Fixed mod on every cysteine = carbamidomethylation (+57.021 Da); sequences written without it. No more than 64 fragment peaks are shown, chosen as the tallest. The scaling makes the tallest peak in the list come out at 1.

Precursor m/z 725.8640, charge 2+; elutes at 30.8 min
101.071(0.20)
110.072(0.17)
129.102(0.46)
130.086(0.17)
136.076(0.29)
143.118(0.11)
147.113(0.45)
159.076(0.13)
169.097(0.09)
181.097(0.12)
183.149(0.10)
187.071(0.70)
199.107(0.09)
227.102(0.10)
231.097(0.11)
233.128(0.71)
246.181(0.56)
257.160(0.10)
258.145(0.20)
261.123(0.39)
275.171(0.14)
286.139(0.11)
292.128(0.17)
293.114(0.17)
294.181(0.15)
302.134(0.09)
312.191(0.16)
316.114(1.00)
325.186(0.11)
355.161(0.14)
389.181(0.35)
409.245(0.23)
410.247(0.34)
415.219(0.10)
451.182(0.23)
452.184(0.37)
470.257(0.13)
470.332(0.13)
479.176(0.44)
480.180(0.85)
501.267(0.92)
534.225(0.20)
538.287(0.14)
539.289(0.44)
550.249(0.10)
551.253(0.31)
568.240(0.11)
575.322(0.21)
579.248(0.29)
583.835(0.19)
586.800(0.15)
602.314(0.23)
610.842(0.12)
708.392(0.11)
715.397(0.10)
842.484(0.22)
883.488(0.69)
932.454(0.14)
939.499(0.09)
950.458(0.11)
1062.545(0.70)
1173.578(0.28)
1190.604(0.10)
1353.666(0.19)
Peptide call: unknown
Neutral mass: 1449.713 Da

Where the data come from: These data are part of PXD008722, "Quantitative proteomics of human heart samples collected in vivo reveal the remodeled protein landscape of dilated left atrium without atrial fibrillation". This one is from Homo sapiens. Cleaved with trypsin. Peptides were fragmented with HCD and the spectra were recorded on Q Exactive.